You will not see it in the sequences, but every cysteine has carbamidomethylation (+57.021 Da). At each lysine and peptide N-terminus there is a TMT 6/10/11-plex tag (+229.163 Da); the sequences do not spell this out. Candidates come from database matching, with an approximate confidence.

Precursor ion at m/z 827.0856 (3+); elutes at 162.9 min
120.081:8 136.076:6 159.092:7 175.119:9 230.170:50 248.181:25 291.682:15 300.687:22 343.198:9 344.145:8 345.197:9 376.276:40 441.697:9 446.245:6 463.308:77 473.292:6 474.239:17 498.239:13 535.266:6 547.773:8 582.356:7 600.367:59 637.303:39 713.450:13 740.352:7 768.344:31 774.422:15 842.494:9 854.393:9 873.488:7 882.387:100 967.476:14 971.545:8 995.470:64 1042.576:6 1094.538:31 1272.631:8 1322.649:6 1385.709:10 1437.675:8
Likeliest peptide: DEYMNLVLDDAEEIHSK
How sure: 99%
Modifications: only the fixed ones | Formula: C102[13C]8H173N23[15N]2O37S | Calculated monoisotopic mass: 2478.2354 Da | Intensity explained: 84% | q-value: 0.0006 | Species: Homo sapiens
Peak labels:
882.387	b5
463.308	y2
995.470	b6
600.367	y3
230.170	tag ion
376.276	y1
637.303	b3
1094.538	b7
768.344	b4
300.687	y3(2+)
474.239	b2
291.682	y3-18(2+)
967.476	a6
713.450	y4
1385.709	y10
854.393	a5
345.197	b1
842.494	y5
1272.631	y9
344.145	internal LDD
1437.675	b10
582.356	y3-18
740.352	a4
446.245	a2
1322.649	b9
136.076	imm Y
1042.576	y7

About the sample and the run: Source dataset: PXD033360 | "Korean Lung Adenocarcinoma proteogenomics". The origin of the sample is Homo sapiens. Sample conditions: material: lung tissue; clinical group: never-smoker lung adenocarcinoma without EGFR or ALK alteration; extract: tryptic peptides, high-pH reversed-phase fraction, global proteome; fraction: 16. The proteins had been digested by trypsin. Spectra were recorded on Q Exactive using HCD fragmentation.